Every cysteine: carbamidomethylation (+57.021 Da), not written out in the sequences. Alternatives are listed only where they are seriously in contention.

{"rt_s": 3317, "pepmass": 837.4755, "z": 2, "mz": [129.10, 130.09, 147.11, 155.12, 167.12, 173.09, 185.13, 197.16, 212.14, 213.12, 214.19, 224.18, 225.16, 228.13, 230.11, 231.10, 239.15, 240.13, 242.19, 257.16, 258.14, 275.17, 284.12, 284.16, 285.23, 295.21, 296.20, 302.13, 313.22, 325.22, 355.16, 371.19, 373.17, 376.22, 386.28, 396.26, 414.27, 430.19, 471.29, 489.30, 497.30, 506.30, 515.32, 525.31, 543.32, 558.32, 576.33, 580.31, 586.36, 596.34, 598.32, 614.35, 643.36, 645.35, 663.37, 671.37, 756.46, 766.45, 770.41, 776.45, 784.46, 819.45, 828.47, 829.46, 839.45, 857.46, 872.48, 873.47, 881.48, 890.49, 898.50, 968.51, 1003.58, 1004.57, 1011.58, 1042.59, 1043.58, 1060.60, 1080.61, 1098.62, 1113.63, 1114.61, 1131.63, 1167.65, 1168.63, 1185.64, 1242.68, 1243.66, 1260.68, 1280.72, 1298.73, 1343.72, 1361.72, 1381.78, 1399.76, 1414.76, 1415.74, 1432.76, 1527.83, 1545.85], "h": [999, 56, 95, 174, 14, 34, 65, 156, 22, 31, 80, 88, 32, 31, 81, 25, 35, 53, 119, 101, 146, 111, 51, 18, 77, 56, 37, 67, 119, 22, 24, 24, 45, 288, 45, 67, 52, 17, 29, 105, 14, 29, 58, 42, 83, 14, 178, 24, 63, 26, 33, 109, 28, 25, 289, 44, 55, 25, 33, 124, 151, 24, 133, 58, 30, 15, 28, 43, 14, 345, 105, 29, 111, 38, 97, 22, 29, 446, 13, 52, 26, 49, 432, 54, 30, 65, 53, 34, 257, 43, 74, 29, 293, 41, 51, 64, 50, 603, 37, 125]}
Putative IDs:
  KIATEAGINLSSLTQK - 0.99
Mods: none
Calculated monoisotopic mass: 1672.9359 Da
Precursor error: +0.3 ppm
Matched intensity: 88%
Cleavages seen: 15 of 15
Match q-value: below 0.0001
Neutral mass: 1672.936 Da
Fragment matches:
ion	m/z
y1	147.11
y2	275.17
y3	376.22
y4	489.30
y5	576.33
y6	663.37
y7	776.45
y8	890.49
y9	1003.58
y10	1060.60
y11	1131.63
y12	1260.68
y13	1361.72
y14	1432.76
y15	1545.85
b2	242.19
b3	313.22
b4	414.27
b5	543.32
b6	614.35
b7	671.37
b8	784.46
b9	898.50
b10	1011.58
b10++	506.30
b11	1098.62
b12	1185.64
b13	1298.73
b14	1399.76
b15	1527.83
y1-H2O	129.10
y1-NH3	130.09
y2-H2O	257.16
y2-NH3	258.14
y4-H2O	471.29
y5-H2O	558.32
y6-H2O	645.35
y8-H2O	872.48
y8-NH3	873.47
y10-H2O	1042.59
y10-NH3	1043.58
y11-H2O	1113.63
y11-NH3	1114.61
y12-H2O	1242.68
y12-NH3	1243.66
y13-H2O	1343.72
y14-H2O	1414.76
y14-NH3	1415.74
b2-H2O	224.18
b2-NH3	225.16
b3-H2O	295.21
b3-NH3	296.20
b4-H2O	396.26
b6-H2O	596.34
b8-H2O	766.45
b9-NH3	881.48
b11-H2O	1080.61
b13-H2O	1280.72
b14-H2O	1381.78
a2	214.19
a3	285.23
a4	386.28
a8	756.46
precursor-H2O++	828.47
internal-AT	173.09
internal-IA	185.13
internal-IN	228.13
internal-TQ	230.11
internal-TE	231.10
internal-ATE-H2O	284.12
internal-ATE	302.13
internal-EAGI	371.19
internal-ATEA	373.17

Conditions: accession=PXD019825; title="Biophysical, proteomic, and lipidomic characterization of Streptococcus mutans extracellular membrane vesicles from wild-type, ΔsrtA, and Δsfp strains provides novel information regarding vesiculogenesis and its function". Taxon: Streptococcus mutans serotype C. Sample details: material: cytoplasmic membrane; medium: Terleckyj defined medium; genotype: srtA deletion. Digestion: trypsin. MS/MS acquired on Q Exactive HF.